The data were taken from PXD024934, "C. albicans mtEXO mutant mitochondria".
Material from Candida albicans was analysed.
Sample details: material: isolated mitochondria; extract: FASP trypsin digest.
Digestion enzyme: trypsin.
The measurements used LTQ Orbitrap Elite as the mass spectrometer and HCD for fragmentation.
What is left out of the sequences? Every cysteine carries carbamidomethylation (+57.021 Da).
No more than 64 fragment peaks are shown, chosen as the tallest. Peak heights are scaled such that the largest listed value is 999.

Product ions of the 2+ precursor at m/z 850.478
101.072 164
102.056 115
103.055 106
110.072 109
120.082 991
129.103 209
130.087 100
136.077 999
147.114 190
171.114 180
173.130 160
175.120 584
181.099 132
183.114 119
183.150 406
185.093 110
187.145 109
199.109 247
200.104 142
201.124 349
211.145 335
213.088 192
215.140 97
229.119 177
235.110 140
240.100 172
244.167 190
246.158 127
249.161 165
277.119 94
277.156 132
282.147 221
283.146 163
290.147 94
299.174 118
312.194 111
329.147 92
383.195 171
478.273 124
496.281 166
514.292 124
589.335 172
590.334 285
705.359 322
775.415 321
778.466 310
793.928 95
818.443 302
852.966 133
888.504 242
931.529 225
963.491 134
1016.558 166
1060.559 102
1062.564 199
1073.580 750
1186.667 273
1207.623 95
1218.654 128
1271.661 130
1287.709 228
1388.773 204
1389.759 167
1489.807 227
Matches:
  LPTTTLGQIWSLVDR: near certain
PTMs: none | Chemical formula: C77H126N20O23 | Calculated monoisotopic mass: 1698.9305 Da | Matched intensity: 34% | Backbone bonds with an ion: 12 of 14 | Observed mass: 1698.941 Da
Ions assigned: imm(Q) 101.072 | y1 175.120 | a2 183.150 | b2 211.145 | y2 290.147 | int LGQ 299.174 | b3 312.194 | b5-H2O 496.281 | b5 514.292 | y5 589.335 | y6 775.415 | y14²⁺ 793.928 | y7 888.504 | y8 1016.558 | y9 1073.580 | y10 1186.667 | y11 1287.709 | y12 1388.773 | y13 1489.807